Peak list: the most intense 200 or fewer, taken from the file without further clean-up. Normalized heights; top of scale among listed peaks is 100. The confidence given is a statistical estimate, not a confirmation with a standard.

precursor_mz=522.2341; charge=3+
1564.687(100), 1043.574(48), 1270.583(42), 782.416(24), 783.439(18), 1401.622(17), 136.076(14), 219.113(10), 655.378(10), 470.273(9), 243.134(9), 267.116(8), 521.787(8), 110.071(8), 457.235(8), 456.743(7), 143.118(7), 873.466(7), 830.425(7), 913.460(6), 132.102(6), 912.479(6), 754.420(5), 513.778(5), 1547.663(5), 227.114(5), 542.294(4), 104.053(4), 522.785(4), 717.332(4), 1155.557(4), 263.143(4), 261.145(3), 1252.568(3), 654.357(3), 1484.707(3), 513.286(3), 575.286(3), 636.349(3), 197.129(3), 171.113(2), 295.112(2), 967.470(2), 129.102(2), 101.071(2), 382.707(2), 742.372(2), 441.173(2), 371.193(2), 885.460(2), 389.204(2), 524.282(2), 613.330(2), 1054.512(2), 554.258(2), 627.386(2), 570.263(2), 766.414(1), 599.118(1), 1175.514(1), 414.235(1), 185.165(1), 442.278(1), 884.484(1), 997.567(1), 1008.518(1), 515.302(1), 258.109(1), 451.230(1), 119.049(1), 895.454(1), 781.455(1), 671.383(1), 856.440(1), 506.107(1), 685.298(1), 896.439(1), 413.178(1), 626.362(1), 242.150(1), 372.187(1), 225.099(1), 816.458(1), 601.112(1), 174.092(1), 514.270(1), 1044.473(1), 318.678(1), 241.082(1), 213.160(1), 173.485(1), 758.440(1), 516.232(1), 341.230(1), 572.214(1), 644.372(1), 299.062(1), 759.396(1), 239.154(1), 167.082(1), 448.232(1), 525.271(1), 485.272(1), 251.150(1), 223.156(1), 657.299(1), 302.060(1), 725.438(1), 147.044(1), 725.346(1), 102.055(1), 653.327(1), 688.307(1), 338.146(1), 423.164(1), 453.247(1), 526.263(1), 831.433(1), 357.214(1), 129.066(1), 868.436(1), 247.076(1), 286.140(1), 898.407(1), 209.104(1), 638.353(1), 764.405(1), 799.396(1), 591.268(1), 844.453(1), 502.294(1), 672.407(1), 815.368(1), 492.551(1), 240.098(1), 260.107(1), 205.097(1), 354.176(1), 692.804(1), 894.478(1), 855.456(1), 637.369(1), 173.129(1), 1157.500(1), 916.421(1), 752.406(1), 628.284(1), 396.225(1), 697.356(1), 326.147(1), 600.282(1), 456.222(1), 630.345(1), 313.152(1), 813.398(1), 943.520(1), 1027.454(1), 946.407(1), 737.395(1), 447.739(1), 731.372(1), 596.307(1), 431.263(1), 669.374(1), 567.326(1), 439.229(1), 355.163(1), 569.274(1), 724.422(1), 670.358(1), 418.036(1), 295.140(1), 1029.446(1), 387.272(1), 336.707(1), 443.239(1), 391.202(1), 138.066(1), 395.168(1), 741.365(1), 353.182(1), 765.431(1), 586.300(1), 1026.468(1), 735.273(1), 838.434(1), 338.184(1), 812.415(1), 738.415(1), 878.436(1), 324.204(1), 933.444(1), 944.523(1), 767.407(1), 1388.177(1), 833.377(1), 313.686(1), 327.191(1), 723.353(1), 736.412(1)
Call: YMDTSHLFNTQHA
Probability correct: 99%
Formula: C68H97N19O22S
Explained intensity: 39%
Cleavages seen: 10 of 12
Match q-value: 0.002
Protein: Protein PRRC2C (PRRC2C, Q9Y520)
Protein positions: 2391-2403
Species: Homo sapiens
Order taken from the database: T10-Q11, H12-A13
Identified fragments: 1564.687 p, 1270.583 y11, 1401.622 y12, 136.076 immonium Y, 267.116 a2, 110.071 immonium H, 227.114 y2, 104.053 immonium M, 717.332 y6, 1155.557 y10, 1252.568 y11-18, 295.112 b2, 967.470 y8, 101.071 immonium Q, 441.173 int DTSH, 1054.512 y9, 570.263 y5, 516.232 p-18^3+, 338.146 y3-17, 209.104 y2-18, 692.804 y12-17^2+, 326.147 int TSH, 456.222 y4, 439.229 int TSHL, 569.274 y10-18^2+, 735.273 b6, 338.184 int SHL
Further peaks fit a co-eluting peptide: GLDKQIQEL (2+, m/z 522.29): 132.102 y1, 171.113 b2, 261.145 y2, 286.140 b3, 389.204 y3, 414.235 b4, 542.294 b5, 630.345 y5, 655.378 b6, 758.440 y6, 783.439 b7, 873.466 y7, 912.479 b8

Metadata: Species of origin: Homo sapiens. Recorded for this sample: run type: fraction series; strain: SK-N-MC expressing HLA-A*02:01; material: cells; health: Ewing sarcoma; treatment: untreated; extract: HLA class I peptides (bb7.2 immunoprecipitation); fraction: 9. Was there a digestion step? No, the peptides were measured without protease treatment. These spectra were measured on Orbitrap Fusion.